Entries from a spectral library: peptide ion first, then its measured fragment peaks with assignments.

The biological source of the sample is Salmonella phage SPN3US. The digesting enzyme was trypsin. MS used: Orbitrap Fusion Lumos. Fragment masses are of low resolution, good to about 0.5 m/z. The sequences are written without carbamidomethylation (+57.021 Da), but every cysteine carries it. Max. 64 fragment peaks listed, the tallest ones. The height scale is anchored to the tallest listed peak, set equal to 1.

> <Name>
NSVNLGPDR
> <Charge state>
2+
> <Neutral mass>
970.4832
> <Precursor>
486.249
- 120.1|0.22
- 129.2|0.49
- 130.2|0.30
- 136.1|0.74
- 143.1|0.44
- 147.1|0.45
- 157.1|0.20 [y1-H2O]
- 159.2|0.16
- 170.1|0.28
- 171.2|0.20
- 173.2|0.20
- 174.1|0.26 [a2]
- 175.1|0.76 [y1]
- 185.2|0.16 [b2-NH3]
- 187.1|0.29
- 199.2|0.35
- 201.1|0.18
- 202.2|0.37 [b2]
- 209.2|0.16
- 215.2|0.16
- 227.2|0.70
- 229.2|0.17
- 233.2|0.17
- 242.2|0.16
- 244.2|0.18
- 258.2|0.15
- 260.2|0.87
- 272.1|0.16 [y2-H2O]
- 283.2|0.25 [b3-H2O]
- 284.1|0.21
- 286.2|0.18
- 288.2|0.19
- 299.1|0.39
- 301.2|0.27 [b3]
- 312.2|0.15
- 339.2|0.15
- 340.2|0.22
- 358.2|0.16
- 373.3|0.27
- 385.1|0.19
- 387.1|0.31 [y3]
- 401.2|0.19
- 415.2|0.18 [b4]
- 427.2|0.16 [y4-NH3]
- 442.2|0.18
- 444.3|0.97 [y4]
- 456.3|0.25
- 458.2|0.20
- 468.3|0.82
- 469.2|0.36
- 477.3|0.28 [prec-H2O++]
- 517.2|0.15
- 557.3|0.38 [y5]
- 644.3|0.26
- 645.4|0.44
- 654.3|0.22 [y6-NH3 or a7]
- 671.3|1.00 [y6]
- 711.3|0.17
- 770.3|0.45 [y7]
- 785.3|0.27
- 801.3|0.35
- 808.4|0.17
- 825.3|0.17
- 867.4|0.21
Posterior probability: 0.99

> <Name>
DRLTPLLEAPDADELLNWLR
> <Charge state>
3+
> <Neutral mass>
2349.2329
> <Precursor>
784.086
- 102.1|0.29
- 120.2|0.52
- 136.1|0.40
- 175.2|0.59 [y1]
- 183.2|0.37
- 185.2|0.49
- 187.1|0.33
- 197.2|0.37
- 199.1|0.32
- 200.1|0.31
- 201.1|0.28
- 211.3|0.28
- 213.1|0.65
- 243.2|0.43
- 284.1|0.52
- 288.1|0.28 [y2]
- 313.2|0.31
- 344.2|0.26
- 399.2|0.57
- 405.2|0.29 [b7++]
- 426.2|0.28
- 427.2|0.26
- 443.2|0.27
- 453.2|0.28
- 455.3|0.45
- 456.2|0.28
- 469.6|0.44
- 470.2|0.39
- 474.3|0.26 [y3]
- 486.2|0.51 [b4]
- 522.2|0.32
- 524.2|0.29
- 528.2|0.36
- 540.2|0.43
- 588.3|0.74 [y4]
- 589.3|0.34 [y4 isotope]
- 628.2|0.28
- 668.4|0.36
- 671.4|0.88 [y11++]
- 685.3|0.28
- 696.4|0.99 [b6]
- 697.4|0.38 [b6 isotope]
- 701.4|0.77 [y5]
- 702.3|0.36 [y5 isotope]
- 742.3|0.34
- 766.4|0.54
- 767.4|0.31
- 803.4|0.29
- 809.4|0.59 [b7]
- 810.4|0.35 [b7 isotope]
- 813.4|0.35
- 814.4|0.52 [y6]
- 815.5|0.26 [y6 isotope]
- 888.4|0.41
- 912.4|0.30
- 938.4|1.00 [b8]
- 939.5|0.64 [b8 isotope]
- 943.4|0.35 [y7]
- 981.5|0.32
- 1009.4|0.85 [b9]
- 1010.5|0.63 [b9 isotope]
- 1058.5|0.33 [y8]
- 1341.6|0.35 [y11]
- 1342.6|0.31 [y11 isotope]
Posterior probability: 0.99

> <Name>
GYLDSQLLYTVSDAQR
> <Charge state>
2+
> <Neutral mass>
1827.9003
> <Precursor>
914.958
- 120.1|0.07
- 129.1|0.11
- 136.2|0.19 [immonium Y]
- 175.0|0.19 [y1]
- 193.2|0.28 [a2]
- 199.1|0.07
- 200.2|0.06
- 201.1|0.07
- 216.2|0.10
- 221.1|0.27 [b2]
- 226.2|0.06
- 227.2|0.06
- 229.2|0.09
- 233.2|0.05
- 242.3|0.07
- 244.2|0.07
- 254.2|0.05
- 272.3|0.05
- 277.2|0.07
- 286.1|0.07 [y2-NH3]
- 289.3|0.06
- 303.3|0.06
- 313.1|0.09
- 329.1|0.11
- 331.1|0.07
- 334.1|0.12 [b3]
- 355.2|0.06
- 359.1|0.07
- 360.2|0.05
- 374.2|0.34 [y3]
- 395.2|0.05
- 401.3|0.06
- 402.2|0.08
- 426.2|0.08
- 444.2|0.10
- 445.3|0.05
- 449.2|0.10 [b4]
- 474.2|0.06
- 489.3|0.13 [y4]
- 501.4|0.06
- 536.3|0.06 [b5]
- 557.3|0.08
- 562.3|0.07
- 576.3|0.31 [y5]
- 577.4|0.05 [y5 isotope]
- 646.4|0.08 [b6-H2O]
- 664.3|0.09 [b6]
- 675.3|0.24 [y6]
- 732.4|0.07
- 742.5|0.06
- 751.4|0.05
- 758.4|0.06 [y7-H2O]
- 759.3|0.08
- 776.4|0.57 [y7]
- 777.4|0.17 [b7]
- 809.1|0.06
- 921.5|0.07 [y8-H2O]
- 939.4|1.00 [y8]
- 940.4|0.12 [y8 isotope]
- 1052.5|0.59 [y9]
- 1053.5|0.11 [b9]
- 1165.6|0.34 [y10]
- 1166.6|0.06 [y10 isotope]
- 1380.6|0.07 [y12]
Posterior probability: 0.99